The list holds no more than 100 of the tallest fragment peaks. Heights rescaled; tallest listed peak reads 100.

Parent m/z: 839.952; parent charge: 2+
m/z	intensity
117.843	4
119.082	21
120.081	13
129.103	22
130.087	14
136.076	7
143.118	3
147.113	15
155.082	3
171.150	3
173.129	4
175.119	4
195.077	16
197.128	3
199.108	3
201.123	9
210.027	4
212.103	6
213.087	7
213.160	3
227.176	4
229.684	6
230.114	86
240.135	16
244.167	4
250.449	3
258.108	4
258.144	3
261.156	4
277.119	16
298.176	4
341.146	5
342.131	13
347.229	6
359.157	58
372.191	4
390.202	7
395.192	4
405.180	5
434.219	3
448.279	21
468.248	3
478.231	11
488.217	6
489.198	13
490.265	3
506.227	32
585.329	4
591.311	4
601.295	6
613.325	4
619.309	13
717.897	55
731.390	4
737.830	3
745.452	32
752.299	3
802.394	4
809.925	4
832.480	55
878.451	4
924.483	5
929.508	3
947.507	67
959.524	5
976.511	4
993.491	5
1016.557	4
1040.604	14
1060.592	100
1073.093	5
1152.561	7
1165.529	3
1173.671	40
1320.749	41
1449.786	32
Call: TQEFILN[Deamidated]SPTVTSIK
Match confidence: 0.99
PTMs: deamidation on N7
Chemical formula: C75H123N17O26
Calculated monoisotopic mass: 1677.8825 Da
Neutral mass: 1677.889 Da
Residues whose order the peaks leave open: T1-Q2, P9-V11, S13-I14
Fragment matches: 147.113 (y1), 347.229 (y3), 448.279 (y4), 745.452 (y7), 832.480 (y8), 947.507 (y9), 1060.592 (y10), 1173.671 (y11), 1320.749 (y12), 1449.786 (y13), 230.114 (b2), 359.157 (b3), 506.227 (b4), 619.309 (b5), 129.103 (y1-H2O), 130.087 (y1-NH3), 212.103 (b2-H2O), 213.087 (b2-NH3), 341.146 (b3-H2O), 342.131 (b3-NH3), 488.217 (b4-H2O), 489.198 (b4-NH3), 601.295 (b5-H2O), 478.231 (a4), 591.311 (a5), 173.129 (TV-CO internal), 199.108 (PT internal), 201.123 (TV internal), 227.176 (IL internal), 258.108 (QE internal), 277.119 (EF internal), 298.176 (PTV internal), 372.191 (EFI-H2O internal), 390.202 (EFI internal), 405.180 (QEF internal), 120.081 (Imm-F)

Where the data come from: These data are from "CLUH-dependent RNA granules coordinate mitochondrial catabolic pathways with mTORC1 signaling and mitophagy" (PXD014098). The sample originates from Mus musculus. The sample: material: primary hepatocytes; genotype: liver-specific Cluh knockout. The digest was prepared with trypsin. Measured on Q Exactive (HCD).